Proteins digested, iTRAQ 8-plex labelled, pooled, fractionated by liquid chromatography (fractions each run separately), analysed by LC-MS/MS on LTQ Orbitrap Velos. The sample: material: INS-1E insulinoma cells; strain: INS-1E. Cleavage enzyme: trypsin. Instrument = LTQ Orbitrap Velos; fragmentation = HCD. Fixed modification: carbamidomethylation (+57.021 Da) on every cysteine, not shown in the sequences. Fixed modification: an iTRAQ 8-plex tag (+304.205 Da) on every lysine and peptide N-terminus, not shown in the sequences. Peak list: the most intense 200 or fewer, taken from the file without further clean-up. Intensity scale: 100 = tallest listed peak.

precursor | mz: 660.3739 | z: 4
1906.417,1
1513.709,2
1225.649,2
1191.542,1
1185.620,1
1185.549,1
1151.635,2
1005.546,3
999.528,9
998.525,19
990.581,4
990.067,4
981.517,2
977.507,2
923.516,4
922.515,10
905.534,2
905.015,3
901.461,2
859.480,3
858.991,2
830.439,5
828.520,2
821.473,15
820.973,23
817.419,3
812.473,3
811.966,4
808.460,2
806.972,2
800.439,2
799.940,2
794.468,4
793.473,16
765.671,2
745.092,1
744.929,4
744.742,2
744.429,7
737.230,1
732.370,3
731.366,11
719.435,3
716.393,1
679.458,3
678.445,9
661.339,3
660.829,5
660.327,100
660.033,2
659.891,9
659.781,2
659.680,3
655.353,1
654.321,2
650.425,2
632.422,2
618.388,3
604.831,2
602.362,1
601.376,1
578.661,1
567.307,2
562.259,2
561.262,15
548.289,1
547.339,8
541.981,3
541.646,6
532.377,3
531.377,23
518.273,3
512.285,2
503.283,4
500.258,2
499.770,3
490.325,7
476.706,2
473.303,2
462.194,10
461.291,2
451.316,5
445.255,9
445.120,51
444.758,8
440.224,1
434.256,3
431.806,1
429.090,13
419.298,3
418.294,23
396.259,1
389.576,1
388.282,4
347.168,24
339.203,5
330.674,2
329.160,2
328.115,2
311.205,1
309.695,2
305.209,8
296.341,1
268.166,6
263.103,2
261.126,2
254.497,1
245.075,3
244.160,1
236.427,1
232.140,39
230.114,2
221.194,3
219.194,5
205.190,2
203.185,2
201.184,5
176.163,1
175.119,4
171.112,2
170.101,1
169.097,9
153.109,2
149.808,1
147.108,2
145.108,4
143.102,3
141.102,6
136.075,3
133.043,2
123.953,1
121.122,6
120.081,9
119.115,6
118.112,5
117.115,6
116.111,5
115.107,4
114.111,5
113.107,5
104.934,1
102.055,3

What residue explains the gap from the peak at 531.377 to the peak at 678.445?
With a residue mass of 147.068, phenylalanine (F) matches the gap of 147.068.

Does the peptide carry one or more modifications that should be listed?
Yes, this peptide has deamidation on N17.

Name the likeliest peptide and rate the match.
LLFDETQGKPAVAVVDN[Deamidated]GR, probability 0.99

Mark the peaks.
{"102.055": "E immonium", "113.107": "reporter", "114.111": "reporter", "115.107": "reporter", "116.111": "reporter", "117.115": "reporter", "118.112": "reporter", "119.115": "reporter", "121.122": "reporter", "141.102": "int. PA-CO", "169.097": "int. PA", "170.101": "int. PA iso1", "171.112": "int. AV", "175.119": "y(1)", "230.114": "int. TQ", "232.140": "y(2)", "245.075": "int. DE", "263.103": "int. FD", "268.166": "int. PAV", "305.209": "tag ion", "329.160": "y(3)-H2O", "330.674": "y(6)^2+", "339.203": "int. PAVA", "347.168": "y(3)", "418.294": "b(1)", "419.298": "b(1) iso1", "462.194": "y(4)", "490.325": "int. GK", "499.770": "y(10)^2+", "531.377": "b(2)", "532.377": "b(2) iso1", "561.262": "y(5)", "562.259": "y(5) iso1", "618.388": "int. QGK", "678.445": "b(3)", "679.458": "b(3) iso1", "719.435": "int. TQGK", "731.366": "y(7)", "732.370": "y(7) iso1", "744.429": "y(12)^2+", "744.929": "y(12)^2+ iso1", "793.473": "b(4)", "794.468": "b(4) iso1", "799.940": "y(13)-NH3^2+", "800.439": "y(13)-NH3^2+ iso1", "808.460": "y(13)^2+", "811.966": "b(9)-H2O^2+", "812.473": "b(9)-H2O^2+ iso1", "820.973": "b(9)^2+", "821.473": "b(9)^2+ iso1", "830.439": "y(8)", "858.991": "y(14)^2+", "859.480": "y(14)^2+ iso1", "901.461": "y(9)", "905.015": "b(11)^2+", "922.515": "b(5)", "923.516": "b(5) iso1", "981.517": "y(10)-NH3", "990.067": "b(13)^2+", "990.581": "b(13)^2+ iso1", "998.525": "y(10)", "999.528": "y(10) iso1", "1005.546": "b(6)-H2O", "1151.635": "b(7)"}